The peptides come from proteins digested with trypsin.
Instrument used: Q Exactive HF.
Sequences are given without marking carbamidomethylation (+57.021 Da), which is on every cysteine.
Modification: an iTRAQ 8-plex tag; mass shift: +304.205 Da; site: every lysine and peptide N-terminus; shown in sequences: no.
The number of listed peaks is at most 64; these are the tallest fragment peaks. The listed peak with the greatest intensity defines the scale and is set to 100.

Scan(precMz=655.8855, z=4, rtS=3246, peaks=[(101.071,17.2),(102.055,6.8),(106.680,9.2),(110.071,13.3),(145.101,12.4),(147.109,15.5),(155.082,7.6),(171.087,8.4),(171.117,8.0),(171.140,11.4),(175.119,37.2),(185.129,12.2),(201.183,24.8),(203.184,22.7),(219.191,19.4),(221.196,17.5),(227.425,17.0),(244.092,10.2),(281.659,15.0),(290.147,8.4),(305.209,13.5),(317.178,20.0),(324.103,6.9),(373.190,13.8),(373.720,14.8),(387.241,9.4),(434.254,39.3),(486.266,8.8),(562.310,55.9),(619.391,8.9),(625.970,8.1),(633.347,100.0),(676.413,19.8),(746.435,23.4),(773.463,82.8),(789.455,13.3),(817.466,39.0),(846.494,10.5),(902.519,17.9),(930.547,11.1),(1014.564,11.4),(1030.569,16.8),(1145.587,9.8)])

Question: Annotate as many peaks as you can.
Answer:
y1 +R 175.119
y5 619.391
y6 +G 676.413
y7 +P 773.463
y7 2+ 387.241
y8 +E 902.519
y9 +Q 1030.569
y10 +D 1145.587
y11 2+ +K 789.455
b1 +E 434.254
b2 +Q 562.310
b3 +A 633.347
b4 +I 746.435
b5 +A 817.466
b6 +L 930.547
internal-PG 155.082
internal-AI 185.129
internal-DQ 244.092
internal-PGAFI 486.266
imm. Q 101.071
imm. E 102.055

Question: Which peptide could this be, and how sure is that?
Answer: EQAIALLKDQEPGAFIIR [99%]

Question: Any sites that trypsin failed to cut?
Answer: 1 skipped, after K8.